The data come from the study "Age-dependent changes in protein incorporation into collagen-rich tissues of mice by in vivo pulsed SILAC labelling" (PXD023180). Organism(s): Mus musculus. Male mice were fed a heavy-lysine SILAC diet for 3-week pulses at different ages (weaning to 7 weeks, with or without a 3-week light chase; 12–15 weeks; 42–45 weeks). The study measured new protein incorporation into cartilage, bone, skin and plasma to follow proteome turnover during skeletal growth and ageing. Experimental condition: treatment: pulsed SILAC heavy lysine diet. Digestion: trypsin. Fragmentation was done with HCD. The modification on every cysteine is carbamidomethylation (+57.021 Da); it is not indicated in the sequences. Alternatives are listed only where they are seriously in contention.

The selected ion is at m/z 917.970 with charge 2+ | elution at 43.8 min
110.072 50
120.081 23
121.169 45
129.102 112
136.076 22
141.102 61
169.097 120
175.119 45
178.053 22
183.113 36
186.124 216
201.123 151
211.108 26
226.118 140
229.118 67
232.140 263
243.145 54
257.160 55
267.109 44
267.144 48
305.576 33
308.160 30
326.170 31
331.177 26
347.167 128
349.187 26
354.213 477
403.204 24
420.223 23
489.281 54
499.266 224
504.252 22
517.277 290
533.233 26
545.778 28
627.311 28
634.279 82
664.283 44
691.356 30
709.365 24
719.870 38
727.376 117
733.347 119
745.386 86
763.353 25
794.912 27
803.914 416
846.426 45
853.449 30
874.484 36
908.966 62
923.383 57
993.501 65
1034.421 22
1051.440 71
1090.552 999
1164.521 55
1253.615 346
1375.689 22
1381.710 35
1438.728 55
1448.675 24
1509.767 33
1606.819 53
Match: EVPAGKYPFIVTADDGR - secure
PTMs: none
Molecular formula: C83H127N21O26
Monoisotopic mass: 1833.9261 Da
Explained intensity: 81%
Backbone bonds with an ion: 15 of 16
Neutral mass: 1833.925 Da
Order taken from the database: A13-D14
Identified fragments:
120.08	imm F
136.08	imm Y
141.10	PA-CO internal
169.10	PA internal
175.12	y1+
186.12	GK internal
201.12	a2+
211.11	b2-H2O+
226.12	PAG internal
229.12	b2+
232.14	y2+
257.16	AGK internal
308.16	b3-H2O+
326.17	b3+
347.17	y3+
349.19	GKY internal
354.21	PAGK internal
420.22	AGKY internal
517.28	PAGKY internal
533.23	y5+
545.78	y10++
627.31	y11++
634.28	y6+
691.36	y12++
719.87	y13++
727.38	b7-H2O+
733.35	y7+
745.39	b7+
794.91	y15-H2O++
803.91	y15++
846.43	y8+
853.45	y16++
908.97	prec-H2O++
993.50	y9+
1090.55	y10+
1253.62	y11+
1381.71	y12+
1438.73	y13+
1509.77	y14+
1606.82	y15+